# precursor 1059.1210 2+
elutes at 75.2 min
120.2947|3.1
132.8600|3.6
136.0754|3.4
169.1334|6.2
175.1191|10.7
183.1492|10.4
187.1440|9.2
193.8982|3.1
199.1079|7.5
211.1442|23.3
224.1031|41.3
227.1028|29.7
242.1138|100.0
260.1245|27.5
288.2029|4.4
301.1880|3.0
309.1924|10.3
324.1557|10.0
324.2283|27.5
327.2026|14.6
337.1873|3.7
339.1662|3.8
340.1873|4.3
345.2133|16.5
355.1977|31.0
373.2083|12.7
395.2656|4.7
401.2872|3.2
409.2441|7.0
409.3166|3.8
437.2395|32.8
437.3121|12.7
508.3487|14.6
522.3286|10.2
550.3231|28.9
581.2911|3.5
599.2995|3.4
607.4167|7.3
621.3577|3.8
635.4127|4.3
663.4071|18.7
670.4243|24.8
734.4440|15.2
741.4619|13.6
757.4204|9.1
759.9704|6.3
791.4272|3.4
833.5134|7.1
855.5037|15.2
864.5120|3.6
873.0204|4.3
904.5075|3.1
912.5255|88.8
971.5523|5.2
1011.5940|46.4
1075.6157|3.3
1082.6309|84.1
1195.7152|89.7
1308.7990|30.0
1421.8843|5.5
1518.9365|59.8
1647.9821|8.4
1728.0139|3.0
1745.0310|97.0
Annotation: 175.1191 is y1 | 183.1492 is int. IP-CO | 199.1079 is int. PT | 211.1442 is int. IP | 227.1028 is int. PE | 242.1138 is b3-H2O | 260.1245 is b3 | 288.2029 is y2 | 324.1557 is int. PEP | 324.2283 is int. PLI | 340.1873 is int. IPE | 345.2133 is a4 | 355.1977 is b4-H2O | 373.2083 is b4 | 401.2872 is y3 | 437.2395 is int. IPEP | 437.3121 is int. PLII | 508.3487 is int. PLIIA | 550.3231 is int. PEPLI | 581.2911 is b6-H2O | 599.2995 is b6 | 607.4167 is int. PLIIAV | 663.4071 is int. PEPLII | 670.4243 is y6 | 741.4619 is y7 | 759.9704 is y15²⁺ | 791.4272 is b8-H2O | 855.5037 is y8 | 864.5120 is y17-NH3²⁺ | 873.0204 is y17²⁺ | 904.5075 is b9-H2O | 912.5255 is y9 | 1011.5940 is y10 | 1082.6309 is y11 | 1195.7152 is y12 | 1308.7990 is y13 | 1421.8843 is y14 | 1518.9365 is y15 | 1647.9821 is y16 | 1728.0139 is y17-NH3 | 1745.0310 is y17
Match: ASTIPEPLIIAVGNAPTALIR (0.99)
Chemical formula: C96H165N25O28
Calculated monoisotopic mass: 2116.2256 Da
Precursor mass error: +0.9 ppm
Cleavages seen: 16 of 20
Observed mass: 2116.227 Da

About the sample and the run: Derived from Dehalobacter restrictus. The protease used was trypsin. Which instrument and fragmentation? Orbitrap Exploris 480 and HCD.